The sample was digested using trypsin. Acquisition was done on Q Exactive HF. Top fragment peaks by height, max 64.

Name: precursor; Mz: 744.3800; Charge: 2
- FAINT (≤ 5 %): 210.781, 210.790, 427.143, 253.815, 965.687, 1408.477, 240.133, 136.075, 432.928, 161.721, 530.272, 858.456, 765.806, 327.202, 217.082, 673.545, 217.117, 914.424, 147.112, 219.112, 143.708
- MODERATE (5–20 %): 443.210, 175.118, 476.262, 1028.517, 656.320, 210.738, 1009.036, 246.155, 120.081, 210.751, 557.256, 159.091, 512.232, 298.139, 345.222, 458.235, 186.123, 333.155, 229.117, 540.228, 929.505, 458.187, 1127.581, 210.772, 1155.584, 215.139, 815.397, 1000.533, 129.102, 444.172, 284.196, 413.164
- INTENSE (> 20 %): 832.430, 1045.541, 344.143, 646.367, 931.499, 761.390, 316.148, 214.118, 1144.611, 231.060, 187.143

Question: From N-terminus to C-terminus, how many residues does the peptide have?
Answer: A total of 14 residues.

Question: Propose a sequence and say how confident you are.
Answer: DDIVNVADGIMVAR
Confidence: firm, 99%

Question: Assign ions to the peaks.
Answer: 175.118 [y1]; 186.123 [internal VN-CO]; 214.118 [internal VN]; 229.117 [internal DI]; 231.060 [b2]; 246.155 [y2]; 316.148 [a3]; 327.202 [internal IVN]; 344.143 [b3]; 345.222 [y3]; 443.210 [b4]; 476.262 [y4]; 540.228 [b5-NH3]; 557.256 [b5]; 646.367 [y6]; 656.320 [b6]; 761.390 [y7]; 815.397 [y8-NH3]; 832.430 [y8]; 931.499 [y9]; 1028.517 [y10-NH3]; 1045.541 [y10]; 1127.581 [y11-NH3]; 1144.611 [y11]

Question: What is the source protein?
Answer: Pyruvate kinase (LOC116300021, A0A6P8I9C5, Actinia tenebrosa), residues 279 to 292.

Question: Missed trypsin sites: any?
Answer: The peptide contains none.